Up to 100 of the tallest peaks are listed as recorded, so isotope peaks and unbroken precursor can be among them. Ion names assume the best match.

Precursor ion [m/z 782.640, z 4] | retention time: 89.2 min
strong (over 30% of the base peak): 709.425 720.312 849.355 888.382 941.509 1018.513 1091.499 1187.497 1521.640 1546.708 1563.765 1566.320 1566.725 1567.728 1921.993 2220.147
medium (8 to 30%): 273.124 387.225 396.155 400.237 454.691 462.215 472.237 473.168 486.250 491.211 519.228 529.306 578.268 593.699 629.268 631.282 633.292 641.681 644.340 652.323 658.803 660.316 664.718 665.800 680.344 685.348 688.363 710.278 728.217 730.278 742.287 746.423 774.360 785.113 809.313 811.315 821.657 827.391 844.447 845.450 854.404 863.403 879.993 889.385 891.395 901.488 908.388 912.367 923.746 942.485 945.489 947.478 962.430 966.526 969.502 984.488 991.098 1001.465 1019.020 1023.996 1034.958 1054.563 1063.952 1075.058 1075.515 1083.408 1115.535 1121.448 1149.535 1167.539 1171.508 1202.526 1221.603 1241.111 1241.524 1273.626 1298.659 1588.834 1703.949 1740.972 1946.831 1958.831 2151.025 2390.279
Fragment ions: 529.306 [y4], 644.340 [y5], 844.447 [y7], 941.509 [y8], 1588.834 [y13], 1921.993 [y16], 1018.513 [y17++], 1075.058 [y18++], 2220.147 [y19], 2390.279 [y21], 809.313 [b7], 908.388 [b8], 473.168 [b4-NH3], 845.450 [y7 M+1], 1019.020 [y17++ M+1]
Matches:
1) LM[+15.9949]NDM[+15.9949]TAVALNYGIYKQDLPSLDEKPR (prob. 90%)
Modified residues: oxidation on M2 and oxidation on M5; Molecular formula: C136H219N35O45S2; Theoretical neutral mass: 3126.5366 Da; Share of listed intensity explained: 19%; Protein match: Heat shock protein 105 kDa (HSPH1, Q92598); Location: 170-196; Measured neutral mass: 3126.531 Da; Order taken from the database: L1-T6, Y12-I14, Y15-L19, S21-L22, E24-R27

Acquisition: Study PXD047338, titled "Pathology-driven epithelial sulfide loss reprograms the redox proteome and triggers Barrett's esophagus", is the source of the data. The biological source of the sample is Homo sapiens. Biopsies lysed in HEN buffer with NBF-Cl; persulfidated proteins enriched (dimedone-based switch) or total proteome after methanol/chloroform precipitation; trypsin digestion, HLB desalting; nanoLC C18 gradient, timsTOF Pro 2 PASEF DDA; PEAKS Online. Conditions of this sample: material: esophageal biopsy. Protease used: trypsin. Note that the instrument was timsTOF Pro 2.